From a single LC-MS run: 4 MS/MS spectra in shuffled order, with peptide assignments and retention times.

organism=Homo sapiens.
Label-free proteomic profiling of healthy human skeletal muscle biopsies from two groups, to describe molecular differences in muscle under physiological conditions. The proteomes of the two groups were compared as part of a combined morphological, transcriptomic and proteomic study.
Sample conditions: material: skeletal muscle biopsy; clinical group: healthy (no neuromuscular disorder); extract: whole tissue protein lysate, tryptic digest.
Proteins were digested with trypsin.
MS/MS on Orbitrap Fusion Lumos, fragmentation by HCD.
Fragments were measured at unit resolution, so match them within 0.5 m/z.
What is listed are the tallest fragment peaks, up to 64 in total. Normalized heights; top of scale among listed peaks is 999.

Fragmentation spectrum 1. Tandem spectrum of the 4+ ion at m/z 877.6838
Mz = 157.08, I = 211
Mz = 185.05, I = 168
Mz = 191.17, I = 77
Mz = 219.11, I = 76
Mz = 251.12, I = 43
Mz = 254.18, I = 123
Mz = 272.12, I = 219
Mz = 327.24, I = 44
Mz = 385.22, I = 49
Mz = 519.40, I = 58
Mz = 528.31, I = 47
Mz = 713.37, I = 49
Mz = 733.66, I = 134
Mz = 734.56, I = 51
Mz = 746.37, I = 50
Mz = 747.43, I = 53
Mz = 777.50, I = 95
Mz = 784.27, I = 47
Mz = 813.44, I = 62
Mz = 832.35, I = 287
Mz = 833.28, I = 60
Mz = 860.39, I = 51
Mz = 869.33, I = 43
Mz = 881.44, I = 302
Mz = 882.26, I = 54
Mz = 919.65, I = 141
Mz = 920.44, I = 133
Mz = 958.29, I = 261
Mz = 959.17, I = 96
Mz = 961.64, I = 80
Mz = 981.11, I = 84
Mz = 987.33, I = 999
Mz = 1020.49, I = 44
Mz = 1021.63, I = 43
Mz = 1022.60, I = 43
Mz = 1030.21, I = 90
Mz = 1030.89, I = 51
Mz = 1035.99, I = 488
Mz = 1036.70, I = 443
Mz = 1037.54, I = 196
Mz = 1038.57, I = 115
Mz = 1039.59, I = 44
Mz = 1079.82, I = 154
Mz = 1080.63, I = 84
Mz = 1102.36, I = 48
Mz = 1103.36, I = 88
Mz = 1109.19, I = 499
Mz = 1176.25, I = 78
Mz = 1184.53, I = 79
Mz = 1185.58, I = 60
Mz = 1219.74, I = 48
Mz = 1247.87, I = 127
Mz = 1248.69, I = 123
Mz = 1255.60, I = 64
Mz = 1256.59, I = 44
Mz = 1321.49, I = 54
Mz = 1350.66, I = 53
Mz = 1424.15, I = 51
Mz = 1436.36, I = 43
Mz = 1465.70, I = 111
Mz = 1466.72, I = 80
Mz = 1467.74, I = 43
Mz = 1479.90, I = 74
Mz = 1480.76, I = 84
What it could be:
1. ALSMFSDDFGSFMRPHSEPLAFPARPGGAGNIK - 0.99
Marked peaks:
Mz = 157.08, I = 211, ion = a2
Mz = 185.05, I = 168, ion = b2
Mz = 191.17, I = 77, ion = n/a
Mz = 219.11, I = 76, ion = n/a
Mz = 251.12, I = 43, ion = n/a
Mz = 254.18, I = 123, ion = b3-H2O
Mz = 272.12, I = 219, ion = b3
Mz = 327.24, I = 44, ion = n/a
Mz = 385.22, I = 49, ion = b4-H2O
Mz = 519.40, I = 58, ion = y11 2+
Mz = 528.31, I = 47, ion = n/a
Mz = 713.37, I = 49, ion = y8
Mz = 733.66, I = 134, ion = y15 2+
Mz = 734.56, I = 51, ion = n/a
Mz = 746.37, I = 50, ion = n/a
Mz = 747.43, I = 53, ion = n/a
Mz = 777.50, I = 95, ion = n/a
Mz = 784.27, I = 47, ion = y22 3+
Mz = 813.44, I = 62, ion = n/a
Mz = 832.35, I = 287, ion = y24 3+ or y17-H2O 2+
Mz = 833.28, I = 60, ion = n/a
Mz = 860.39, I = 51, ion = n/a
Mz = 869.33, I = 43, ion = y9
Mz = 881.44, I = 302, ion = y25 3+
Mz = 882.26, I = 54, ion = n/a
Mz = 919.65, I = 141, ion = y26 3+
Mz = 920.44, I = 133, ion = n/a
Mz = 958.29, I = 261, ion = y19 2+ or y27 3+
Mz = 959.17, I = 96, ion = n/a
Mz = 961.64, I = 80, ion = n/a
Mz = 981.11, I = 84, ion = y28-H2O 3+ or y28-NH3 3+
Mz = 987.33, I = 999, ion = n/a
Mz = 1020.49, I = 44, ion = n/a
Mz = 1021.63, I = 43, ion = n/a
Mz = 1022.60, I = 43, ion = n/a
Mz = 1030.21, I = 90, ion = n/a
Mz = 1030.89, I = 51, ion = n/a
Mz = 1035.99, I = 488, ion = y29 3+
Mz = 1036.70, I = 443, ion = y20 2+
Mz = 1037.54, I = 196, ion = n/a
Mz = 1038.57, I = 115, ion = n/a
Mz = 1039.59, I = 44, ion = n/a
Mz = 1079.82, I = 154, ion = y30 3+
Mz = 1080.63, I = 84, ion = n/a
Mz = 1102.36, I = 48, ion = y21 2+
Mz = 1103.36, I = 88, ion = n/a
Mz = 1109.19, I = 499, ion = n/a
Mz = 1176.25, I = 78, ion = n/a
Mz = 1184.53, I = 79, ion = y12
Mz = 1185.58, I = 60, ion = y12 13C
Mz = 1219.74, I = 48, ion = n/a
Mz = 1247.87, I = 127, ion = y24 2+
Mz = 1248.69, I = 123, ion = n/a
Mz = 1255.60, I = 64, ion = y13
Mz = 1256.59, I = 44, ion = y13 13C
Mz = 1321.49, I = 54, ion = n/a
Mz = 1350.66, I = 53, ion = y14-H2O
Mz = 1424.15, I = 51, ion = n/a
Mz = 1436.36, I = 43, ion = n/a
Mz = 1465.70, I = 111, ion = y15
Mz = 1466.72, I = 80, ion = y15 13C
Mz = 1467.74, I = 43, ion = n/a
Mz = 1479.90, I = 74, ion = y28 2+
Mz = 1480.76, I = 84, ion = n/a
Retention time: 68.9 min

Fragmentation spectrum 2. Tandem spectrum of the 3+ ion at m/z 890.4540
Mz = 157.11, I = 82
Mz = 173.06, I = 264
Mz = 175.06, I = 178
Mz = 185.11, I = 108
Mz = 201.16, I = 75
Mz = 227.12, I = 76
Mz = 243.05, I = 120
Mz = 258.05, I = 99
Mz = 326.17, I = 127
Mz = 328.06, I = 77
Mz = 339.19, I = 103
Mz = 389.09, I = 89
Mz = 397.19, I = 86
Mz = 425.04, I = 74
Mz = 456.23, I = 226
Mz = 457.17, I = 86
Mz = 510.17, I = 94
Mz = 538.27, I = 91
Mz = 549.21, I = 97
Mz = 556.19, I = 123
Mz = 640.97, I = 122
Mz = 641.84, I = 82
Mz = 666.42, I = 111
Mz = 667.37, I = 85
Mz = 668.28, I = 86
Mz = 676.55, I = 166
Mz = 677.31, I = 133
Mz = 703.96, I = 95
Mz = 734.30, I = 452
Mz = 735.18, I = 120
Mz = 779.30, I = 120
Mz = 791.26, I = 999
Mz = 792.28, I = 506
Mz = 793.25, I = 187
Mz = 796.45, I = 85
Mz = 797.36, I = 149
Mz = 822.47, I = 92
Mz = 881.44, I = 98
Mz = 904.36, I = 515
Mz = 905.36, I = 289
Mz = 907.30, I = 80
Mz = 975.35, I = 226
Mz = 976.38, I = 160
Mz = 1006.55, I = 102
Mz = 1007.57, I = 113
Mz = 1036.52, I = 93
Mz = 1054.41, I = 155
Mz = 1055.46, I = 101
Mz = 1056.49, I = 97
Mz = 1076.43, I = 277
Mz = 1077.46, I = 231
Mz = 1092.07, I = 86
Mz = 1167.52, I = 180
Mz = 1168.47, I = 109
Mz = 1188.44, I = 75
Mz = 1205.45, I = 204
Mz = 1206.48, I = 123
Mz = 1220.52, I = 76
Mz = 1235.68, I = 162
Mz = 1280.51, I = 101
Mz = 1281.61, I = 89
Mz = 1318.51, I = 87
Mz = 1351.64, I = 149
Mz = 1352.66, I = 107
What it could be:
1. EDTPIQLQELLALETALGGQC[Carbamidomethyl]VDR - 0.99
Marked peaks:
Mz = 157.11, I = 82, ion = y1-H2O
Mz = 173.06, I = 264, ion = n/a
Mz = 175.06, I = 178, ion = y1
Mz = 185.11, I = 108, ion = n/a
Mz = 201.16, I = 75, ion = n/a
Mz = 227.12, I = 76, ion = b2-H2O
Mz = 243.05, I = 120, ion = n/a
Mz = 258.05, I = 99, ion = n/a
Mz = 326.17, I = 127, ion = n/a
Mz = 328.06, I = 77, ion = b3-H2O
Mz = 339.19, I = 103, ion = y5 2+
Mz = 389.09, I = 89, ion = y3
Mz = 397.19, I = 86, ion = n/a
Mz = 425.04, I = 74, ion = b4-H2O
Mz = 456.23, I = 226, ion = n/a
Mz = 457.17, I = 86, ion = n/a
Mz = 510.17, I = 94, ion = n/a
Mz = 538.27, I = 91, ion = b5-H2O
Mz = 549.21, I = 97, ion = y4
Mz = 556.19, I = 123, ion = b5
Mz = 640.97, I = 122, ion = n/a
Mz = 641.84, I = 82, ion = n/a
Mz = 666.42, I = 111, ion = n/a
Mz = 667.37, I = 85, ion = n/a
Mz = 668.28, I = 86, ion = n/a
Mz = 676.55, I = 166, ion = b12 2+
Mz = 677.31, I = 133, ion = n/a
Mz = 703.96, I = 95, ion = n/a
Mz = 734.30, I = 452, ion = y6
Mz = 735.18, I = 120, ion = y6 13C
Mz = 779.30, I = 120, ion = b7-H2O
Mz = 791.26, I = 999, ion = y7
Mz = 792.28, I = 506, ion = y7 13C
Mz = 793.25, I = 187, ion = n/a
Mz = 796.45, I = 85, ion = n/a
Mz = 797.36, I = 149, ion = b7
Mz = 822.47, I = 92, ion = n/a
Mz = 881.44, I = 98, ion = n/a
Mz = 904.36, I = 515, ion = y8
Mz = 905.36, I = 289, ion = y8 13C
Mz = 907.30, I = 80, ion = b8-H2O
Mz = 975.35, I = 226, ion = y9
Mz = 976.38, I = 160, ion = y9 13C
Mz = 1006.55, I = 102, ion = n/a
Mz = 1007.57, I = 113, ion = n/a
Mz = 1036.52, I = 93, ion = b9-H2O
Mz = 1054.41, I = 155, ion = b9
Mz = 1055.46, I = 101, ion = b9 13C
Mz = 1056.49, I = 97, ion = n/a
Mz = 1076.43, I = 277, ion = y10
Mz = 1077.46, I = 231, ion = y10 13C
Mz = 1092.07, I = 86, ion = n/a
Mz = 1167.52, I = 180, ion = b10
Mz = 1168.47, I = 109, ion = b10 13C
Mz = 1188.44, I = 75, ion = y11-NH3
Mz = 1205.45, I = 204, ion = y11
Mz = 1206.48, I = 123, ion = y11 13C
Mz = 1220.52, I = 76, ion = n/a
Mz = 1235.68, I = 162, ion = n/a
Mz = 1280.51, I = 101, ion = b11
Mz = 1281.61, I = 89, ion = b11 13C
Mz = 1318.51, I = 87, ion = y12
Mz = 1351.64, I = 149, ion = b12
Mz = 1352.66, I = 107, ion = b12 13C
Retention time: 108.1 min

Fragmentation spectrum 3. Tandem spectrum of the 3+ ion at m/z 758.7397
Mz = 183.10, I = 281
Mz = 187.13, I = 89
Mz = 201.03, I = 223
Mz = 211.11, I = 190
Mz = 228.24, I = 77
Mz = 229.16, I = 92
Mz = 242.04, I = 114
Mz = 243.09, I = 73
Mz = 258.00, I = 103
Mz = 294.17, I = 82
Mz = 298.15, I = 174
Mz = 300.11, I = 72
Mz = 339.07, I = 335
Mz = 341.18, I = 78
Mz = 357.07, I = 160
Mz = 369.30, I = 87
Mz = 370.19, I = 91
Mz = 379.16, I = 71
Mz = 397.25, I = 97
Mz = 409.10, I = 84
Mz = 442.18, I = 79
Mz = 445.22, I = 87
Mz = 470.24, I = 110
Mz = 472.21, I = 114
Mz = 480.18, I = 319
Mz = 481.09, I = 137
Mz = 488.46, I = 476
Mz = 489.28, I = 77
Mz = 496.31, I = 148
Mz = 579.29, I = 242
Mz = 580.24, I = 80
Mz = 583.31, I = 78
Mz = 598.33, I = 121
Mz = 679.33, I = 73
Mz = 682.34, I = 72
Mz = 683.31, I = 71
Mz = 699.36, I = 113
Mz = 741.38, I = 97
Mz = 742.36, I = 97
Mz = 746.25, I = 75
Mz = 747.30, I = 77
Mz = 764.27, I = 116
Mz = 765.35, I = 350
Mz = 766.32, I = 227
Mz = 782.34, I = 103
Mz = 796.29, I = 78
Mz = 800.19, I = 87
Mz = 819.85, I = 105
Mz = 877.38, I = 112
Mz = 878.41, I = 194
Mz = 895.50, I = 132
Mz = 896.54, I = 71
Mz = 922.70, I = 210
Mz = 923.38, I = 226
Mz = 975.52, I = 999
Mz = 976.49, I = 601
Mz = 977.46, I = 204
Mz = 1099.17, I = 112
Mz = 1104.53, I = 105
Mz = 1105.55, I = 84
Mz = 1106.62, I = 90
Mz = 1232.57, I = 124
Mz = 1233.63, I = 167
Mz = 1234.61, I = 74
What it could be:
1. EVQLQTTIEGAEPISVVWFK - 0.99
Marked peaks:
Mz = 183.10, I = 281, ion = n/a
Mz = 187.13, I = 89, ion = n/a
Mz = 201.03, I = 223, ion = a2
Mz = 211.11, I = 190, ion = b2-H2O
Mz = 228.24, I = 77, ion = n/a
Mz = 229.16, I = 92, ion = b2
Mz = 242.04, I = 114, ion = n/a
Mz = 243.09, I = 73, ion = n/a
Mz = 258.00, I = 103, ion = n/a
Mz = 294.17, I = 82, ion = y2
Mz = 298.15, I = 174, ion = n/a
Mz = 300.11, I = 72, ion = n/a
Mz = 339.07, I = 335, ion = b3-H2O
Mz = 341.18, I = 78, ion = n/a
Mz = 357.07, I = 160, ion = b3
Mz = 369.30, I = 87, ion = n/a
Mz = 370.19, I = 91, ion = n/a
Mz = 379.16, I = 71, ion = n/a
Mz = 397.25, I = 97, ion = n/a
Mz = 409.10, I = 84, ion = n/a
Mz = 442.18, I = 79, ion = a4
Mz = 445.22, I = 87, ion = n/a
Mz = 470.24, I = 110, ion = b4
Mz = 472.21, I = 114, ion = n/a
Mz = 480.18, I = 319, ion = y3
Mz = 481.09, I = 137, ion = y3 13C
Mz = 488.46, I = 476, ion = y8 2+
Mz = 489.28, I = 77, ion = n/a
Mz = 496.31, I = 148, ion = n/a
Mz = 579.29, I = 242, ion = y4
Mz = 580.24, I = 80, ion = n/a
Mz = 583.31, I = 78, ion = n/a
Mz = 598.33, I = 121, ion = b5
Mz = 679.33, I = 73, ion = n/a
Mz = 682.34, I = 72, ion = b6-NH3
Mz = 683.31, I = 71, ion = n/a
Mz = 699.36, I = 113, ion = b6
Mz = 741.38, I = 97, ion = n/a
Mz = 742.36, I = 97, ion = n/a
Mz = 746.25, I = 75, ion = b14-H2O 2+
Mz = 747.30, I = 77, ion = y6-H2O
Mz = 764.27, I = 116, ion = n/a
Mz = 765.35, I = 350, ion = y6
Mz = 766.32, I = 227, ion = n/a
Mz = 782.34, I = 103, ion = b7-H2O
Mz = 796.29, I = 78, ion = n/a
Mz = 800.19, I = 87, ion = n/a
Mz = 819.85, I = 105, ion = n/a
Mz = 877.38, I = 112, ion = n/a
Mz = 878.41, I = 194, ion = y7
Mz = 895.50, I = 132, ion = b8-H2O
Mz = 896.54, I = 71, ion = b8-H2O 13C
Mz = 922.70, I = 210, ion = n/a
Mz = 923.38, I = 226, ion = n/a
Mz = 975.52, I = 999, ion = y8
Mz = 976.49, I = 601, ion = y8 13C
Mz = 977.46, I = 204, ion = n/a
Mz = 1099.17, I = 112, ion = n/a
Mz = 1104.53, I = 105, ion = y9
Mz = 1105.55, I = 84, ion = y9 13C
Mz = 1106.62, I = 90, ion = n/a
Mz = 1232.57, I = 124, ion = y11
Mz = 1233.63, I = 167, ion = n/a
Mz = 1234.61, I = 74, ion = n/a
Retention time: 88.9 min

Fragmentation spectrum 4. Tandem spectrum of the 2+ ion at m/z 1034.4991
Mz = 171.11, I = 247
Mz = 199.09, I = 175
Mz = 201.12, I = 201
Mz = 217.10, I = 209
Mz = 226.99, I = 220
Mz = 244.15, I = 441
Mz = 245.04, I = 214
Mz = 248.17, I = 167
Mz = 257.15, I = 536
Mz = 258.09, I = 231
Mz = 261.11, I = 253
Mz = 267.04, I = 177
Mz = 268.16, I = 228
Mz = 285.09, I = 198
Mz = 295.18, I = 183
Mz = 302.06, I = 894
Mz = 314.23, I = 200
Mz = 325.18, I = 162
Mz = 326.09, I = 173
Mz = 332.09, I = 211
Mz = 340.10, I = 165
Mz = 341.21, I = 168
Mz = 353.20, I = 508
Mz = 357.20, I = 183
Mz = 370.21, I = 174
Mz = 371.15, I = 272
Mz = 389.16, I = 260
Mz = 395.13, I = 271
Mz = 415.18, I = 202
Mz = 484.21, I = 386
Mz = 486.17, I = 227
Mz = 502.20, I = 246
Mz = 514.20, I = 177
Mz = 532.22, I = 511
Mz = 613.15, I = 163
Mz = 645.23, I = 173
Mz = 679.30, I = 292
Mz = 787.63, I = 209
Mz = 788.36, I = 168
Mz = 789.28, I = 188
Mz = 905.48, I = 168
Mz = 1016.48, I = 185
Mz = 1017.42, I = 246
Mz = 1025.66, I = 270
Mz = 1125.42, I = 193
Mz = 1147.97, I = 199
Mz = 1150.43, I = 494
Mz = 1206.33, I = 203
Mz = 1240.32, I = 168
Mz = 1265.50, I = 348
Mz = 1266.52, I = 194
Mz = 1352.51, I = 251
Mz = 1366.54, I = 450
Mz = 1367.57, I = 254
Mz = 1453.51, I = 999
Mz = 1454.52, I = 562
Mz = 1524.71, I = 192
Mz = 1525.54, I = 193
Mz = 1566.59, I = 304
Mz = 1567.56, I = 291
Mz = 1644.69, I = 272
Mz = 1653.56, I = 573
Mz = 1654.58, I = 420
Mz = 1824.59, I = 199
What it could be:
1. GLMISLSTDDPMQFHFTK - 0.99
Marked peaks:
Mz = 171.11, I = 247, ion = b2
Mz = 199.09, I = 175, ion = n/a
Mz = 201.12, I = 201, ion = n/a
Mz = 217.10, I = 209, ion = n/a
Mz = 226.99, I = 220, ion = n/a
Mz = 244.15, I = 441, ion = n/a
Mz = 245.04, I = 214, ion = n/a
Mz = 248.17, I = 167, ion = y2
Mz = 257.15, I = 536, ion = n/a
Mz = 258.09, I = 231, ion = n/a
Mz = 261.11, I = 253, ion = n/a
Mz = 267.04, I = 177, ion = n/a
Mz = 268.16, I = 228, ion = n/a
Mz = 285.09, I = 198, ion = b3-NH3
Mz = 295.18, I = 183, ion = n/a
Mz = 302.06, I = 894, ion = b3
Mz = 314.23, I = 200, ion = n/a
Mz = 325.18, I = 162, ion = n/a
Mz = 326.09, I = 173, ion = n/a
Mz = 332.09, I = 211, ion = n/a
Mz = 340.10, I = 165, ion = n/a
Mz = 341.21, I = 168, ion = n/a
Mz = 353.20, I = 508, ion = n/a
Mz = 357.20, I = 183, ion = n/a
Mz = 370.21, I = 174, ion = n/a
Mz = 371.15, I = 272, ion = n/a
Mz = 389.16, I = 260, ion = n/a
Mz = 395.13, I = 271, ion = y3
Mz = 415.18, I = 202, ion = b4
Mz = 484.21, I = 386, ion = b5-H2O
Mz = 486.17, I = 227, ion = n/a
Mz = 502.20, I = 246, ion = b5
Mz = 514.20, I = 177, ion = y4-H2O
Mz = 532.22, I = 511, ion = y4
Mz = 613.15, I = 163, ion = n/a
Mz = 645.23, I = 173, ion = n/a
Mz = 679.30, I = 292, ion = y5
Mz = 787.63, I = 209, ion = n/a
Mz = 788.36, I = 168, ion = n/a
Mz = 789.28, I = 188, ion = y6-H2O
Mz = 905.48, I = 168, ion = n/a
Mz = 1016.48, I = 185, ion = n/a
Mz = 1017.42, I = 246, ion = y8-H2O
Mz = 1025.66, I = 270, ion = precursor-H2O 2+
Mz = 1125.42, I = 193, ion = n/a
Mz = 1147.97, I = 199, ion = n/a
Mz = 1150.43, I = 494, ion = y9
Mz = 1206.33, I = 203, ion = n/a
Mz = 1240.32, I = 168, ion = n/a
Mz = 1265.50, I = 348, ion = y10
Mz = 1266.52, I = 194, ion = y10 13C
Mz = 1352.51, I = 251, ion = n/a
Mz = 1366.54, I = 450, ion = y11
Mz = 1367.57, I = 254, ion = y11 13C
Mz = 1453.51, I = 999, ion = y12
Mz = 1454.52, I = 562, ion = y12 13C
Mz = 1524.71, I = 192, ion = n/a
Mz = 1525.54, I = 193, ion = n/a
Mz = 1566.59, I = 304, ion = y13
Mz = 1567.56, I = 291, ion = y13 13C
Mz = 1644.69, I = 272, ion = n/a
Mz = 1653.56, I = 573, ion = y14
Mz = 1654.58, I = 420, ion = y14 13C
Mz = 1824.59, I = 199, ion = n/a
Retention time: 73.0 min